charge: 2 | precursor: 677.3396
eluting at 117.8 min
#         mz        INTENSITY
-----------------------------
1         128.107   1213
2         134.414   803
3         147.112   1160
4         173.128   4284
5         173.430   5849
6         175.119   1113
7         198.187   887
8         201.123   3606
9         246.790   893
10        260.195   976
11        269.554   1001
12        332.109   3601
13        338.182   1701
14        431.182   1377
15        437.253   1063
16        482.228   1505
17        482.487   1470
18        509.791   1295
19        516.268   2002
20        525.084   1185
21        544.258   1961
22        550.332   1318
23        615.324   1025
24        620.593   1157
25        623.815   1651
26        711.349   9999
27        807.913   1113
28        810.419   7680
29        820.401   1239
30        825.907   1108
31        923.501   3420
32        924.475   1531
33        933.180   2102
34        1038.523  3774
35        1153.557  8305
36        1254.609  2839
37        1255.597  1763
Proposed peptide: VTDDLVC(+58.01)LVYR [near certain]
Modified residues: carboxymethylation on C7; Elemental formula: C59H96N14O20S; Calculated mass: 1352.6646 Da; Matched intensity: 65%; Bonds covered: 10 of 10; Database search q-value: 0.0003; Protein's organism: Mus musculus
Assigned peaks:
y5: 711.349
y9: 1153.557
y6: 810.419
a2: 173.128
y8: 1038.523
b2: 201.123
int. TDD: 332.109
y7: 923.501
y10: 1254.609
a5: 516.268
b5: 544.258
y2: 338.182
b4: 431.182
y4: 550.332
y1: 175.119
y3: 437.253

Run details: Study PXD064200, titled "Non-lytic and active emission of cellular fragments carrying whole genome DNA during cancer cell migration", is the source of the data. Species of origin: Mus musculus. The proteins underwent trypsin digestion. Acquisition instrument: Orbitrap Fusion.